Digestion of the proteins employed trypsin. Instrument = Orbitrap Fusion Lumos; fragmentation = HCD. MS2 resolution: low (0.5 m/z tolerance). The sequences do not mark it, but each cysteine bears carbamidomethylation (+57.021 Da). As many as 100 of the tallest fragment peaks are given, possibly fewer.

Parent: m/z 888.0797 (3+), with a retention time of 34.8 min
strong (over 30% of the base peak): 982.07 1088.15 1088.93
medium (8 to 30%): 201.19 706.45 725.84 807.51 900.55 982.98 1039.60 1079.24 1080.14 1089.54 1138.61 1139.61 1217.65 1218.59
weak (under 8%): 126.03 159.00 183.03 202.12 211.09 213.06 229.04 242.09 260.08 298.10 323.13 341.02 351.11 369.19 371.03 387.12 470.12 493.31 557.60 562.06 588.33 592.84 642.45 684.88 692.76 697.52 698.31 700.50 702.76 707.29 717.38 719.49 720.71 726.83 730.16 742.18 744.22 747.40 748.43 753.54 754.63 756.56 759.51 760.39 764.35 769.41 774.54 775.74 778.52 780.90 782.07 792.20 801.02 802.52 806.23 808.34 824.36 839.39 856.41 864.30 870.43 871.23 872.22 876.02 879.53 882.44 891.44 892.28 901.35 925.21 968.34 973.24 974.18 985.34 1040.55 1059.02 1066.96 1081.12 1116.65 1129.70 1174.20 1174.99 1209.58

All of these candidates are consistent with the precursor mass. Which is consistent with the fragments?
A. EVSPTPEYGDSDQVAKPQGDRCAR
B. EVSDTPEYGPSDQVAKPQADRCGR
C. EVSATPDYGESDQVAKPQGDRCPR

C

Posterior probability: 99%
Ions assigned: {"588.33": "y4", "985.34": "y8", "706.45": "y12²⁺", "807.51": "y14²⁺", "900.55": "y16²⁺", "982.07": "y17²⁺", "1039.60": "y18²⁺", "1088.15": "y19²⁺", "725.84": "y19³⁺", "1138.61": "y20²⁺", "1217.65": "y22²⁺", "229.04": "b2", "387.12": "b4", "870.43": "y7-H2O", "1079.24": "y19-H2O²⁺", "369.19": "b4-H2O", "201.19": "a2"}